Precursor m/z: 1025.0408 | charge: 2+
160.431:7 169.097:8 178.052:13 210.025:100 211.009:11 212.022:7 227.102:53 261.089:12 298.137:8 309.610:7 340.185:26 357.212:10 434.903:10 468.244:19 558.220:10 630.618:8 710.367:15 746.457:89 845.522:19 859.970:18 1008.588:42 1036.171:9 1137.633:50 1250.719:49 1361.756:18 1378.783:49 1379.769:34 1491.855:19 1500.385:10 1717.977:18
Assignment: EMAPELQLEYVPLLFTR, probability 0.99
Mods: none; Molecular formula: C95H149N21O27S; Calculated mass: 2048.0652 Da; Mass error: +0.9 ppm; Bond coverage: 9 of 16; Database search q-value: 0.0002; Observed mass: 2048.067 Da
Assignments:
169.097  int. AP
227.102  int. PE
261.089  b2
340.185  int. PEL
468.244  int. PELQ
558.220  b5
710.367  int. PELQLE
746.457  y6
845.522  y7
1008.588  y8
1137.633  y9
1250.719  y10
1361.756  y11-NH3
1378.783  y11
1491.855  y12
1717.977  y14

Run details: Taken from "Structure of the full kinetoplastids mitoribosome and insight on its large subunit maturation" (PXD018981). Species in the dataset: Leishmania tarentolae and Trypanosoma cruzi cruzi. The proteins had been digested by trypsin. Measured on Q Exactive.